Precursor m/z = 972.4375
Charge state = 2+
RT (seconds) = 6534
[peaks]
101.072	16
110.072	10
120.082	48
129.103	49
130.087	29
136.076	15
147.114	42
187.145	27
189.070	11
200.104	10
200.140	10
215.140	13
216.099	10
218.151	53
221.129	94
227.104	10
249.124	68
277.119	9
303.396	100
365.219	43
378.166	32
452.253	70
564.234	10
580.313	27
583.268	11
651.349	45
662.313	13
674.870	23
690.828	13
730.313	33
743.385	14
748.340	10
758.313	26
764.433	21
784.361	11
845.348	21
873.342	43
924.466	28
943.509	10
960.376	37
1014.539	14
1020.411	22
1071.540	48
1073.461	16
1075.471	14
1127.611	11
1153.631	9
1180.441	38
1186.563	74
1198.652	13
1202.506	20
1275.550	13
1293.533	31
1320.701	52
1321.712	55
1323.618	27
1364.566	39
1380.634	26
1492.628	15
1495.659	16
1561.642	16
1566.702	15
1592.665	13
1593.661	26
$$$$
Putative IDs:
- TFEADGHDFC[+57.0215]LAQSFAK 99%
Modifications: carbamidomethylation on C10
Molecular formula: C86H122N22O28S
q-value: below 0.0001
Observed mass: 1942.860 Da
Order not fixed by the main ion series: T1-F2
Assignments: 101.07 [immonium Q], 110.07 [immonium H], 120.08 [immonium F], 129.10 [y1-H2O], 130.09 [y1-NH3], 147.11 [y1], 200.10 [AQ internal], 200.14 [y2-H2O], 216.10 [QS internal], 218.15 [y2], 221.13 [a2], 249.12 [b2], 277.12 [FE internal], 365.22 [y3], 378.17 [b3], 452.25 [y4], 564.23 [b5], 580.31 [y5], 651.35 [y6], 662.31 [y11 2+], 690.83 [y12 2+], 748.34 [y13 2+], 758.31 [b7], 764.43 [y7], 845.35 [a8], 873.34 [b8], 924.47 [y8], 1020.41 [b9], 1071.54 [y9], 1180.44 [b10], 1186.56 [y10], 1293.53 [b11], 1323.62 [y11], 1364.57 [b12], 1380.63 [y12], 1492.63 [b13], 1495.66 [y13], 1561.64 [b14-H2O], 1566.70 [y14]

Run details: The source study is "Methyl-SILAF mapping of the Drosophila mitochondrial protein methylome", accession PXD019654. This one is from Drosophila melanogaster. Enzyme: trypsin. Fragmented by HCD.